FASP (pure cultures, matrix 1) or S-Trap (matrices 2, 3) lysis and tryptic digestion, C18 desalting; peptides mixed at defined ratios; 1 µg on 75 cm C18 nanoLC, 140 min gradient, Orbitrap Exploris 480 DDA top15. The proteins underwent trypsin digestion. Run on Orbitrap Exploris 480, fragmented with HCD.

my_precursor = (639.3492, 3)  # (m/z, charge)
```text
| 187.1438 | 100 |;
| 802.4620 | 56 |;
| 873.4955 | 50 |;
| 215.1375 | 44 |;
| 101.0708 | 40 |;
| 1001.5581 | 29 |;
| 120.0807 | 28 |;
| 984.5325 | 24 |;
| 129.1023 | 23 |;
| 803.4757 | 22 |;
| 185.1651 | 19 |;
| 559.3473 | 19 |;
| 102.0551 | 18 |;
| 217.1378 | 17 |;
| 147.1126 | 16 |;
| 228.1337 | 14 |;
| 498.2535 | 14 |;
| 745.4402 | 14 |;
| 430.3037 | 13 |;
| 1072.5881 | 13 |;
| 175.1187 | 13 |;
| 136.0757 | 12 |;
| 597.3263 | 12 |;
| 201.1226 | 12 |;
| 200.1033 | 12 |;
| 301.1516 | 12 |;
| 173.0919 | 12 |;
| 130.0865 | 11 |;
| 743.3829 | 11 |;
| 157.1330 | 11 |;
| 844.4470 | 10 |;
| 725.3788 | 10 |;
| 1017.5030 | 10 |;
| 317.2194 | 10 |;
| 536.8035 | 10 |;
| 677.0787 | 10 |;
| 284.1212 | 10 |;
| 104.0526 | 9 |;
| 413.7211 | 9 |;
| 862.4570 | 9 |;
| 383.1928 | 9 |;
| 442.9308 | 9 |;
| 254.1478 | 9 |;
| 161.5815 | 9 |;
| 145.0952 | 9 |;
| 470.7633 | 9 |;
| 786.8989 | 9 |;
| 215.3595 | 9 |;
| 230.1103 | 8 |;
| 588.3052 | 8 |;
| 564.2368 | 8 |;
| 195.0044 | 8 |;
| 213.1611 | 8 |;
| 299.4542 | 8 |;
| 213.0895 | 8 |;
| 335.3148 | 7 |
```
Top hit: TLEATVQTAQAGSVEIGLK (50%) or TLEATVQTAQAGSVELGLK (50%)
I/L variants: identical fragment masses.
Assignments (first sequence):
y1: 147.1126
y3: 317.2194
y4: 430.3037
y5: 559.3473
y7: 745.4402
y8: 802.4620
y9: 873.4955
y10: 1001.5581
y11: 1072.5881
y11^2+: 536.8035
b2: 215.1375
b7: 743.3829
b8: 844.4470
y1-H2O: 129.1023
y1-NH3: 130.0865
y10-NH3: 984.5325
b5-H2O: 498.2535
b6-H2O: 597.3263
b7-H2O: 725.3788
a2: 187.1438
internal AT-CO: 145.0952
internal AT: 173.0919
internal AQ: 200.1033
internal TV: 201.1226
internal VQ: 228.1337
internal QT: 230.1103
internal QTA: 301.1516
Q immonium: 101.0708
E immonium: 102.0551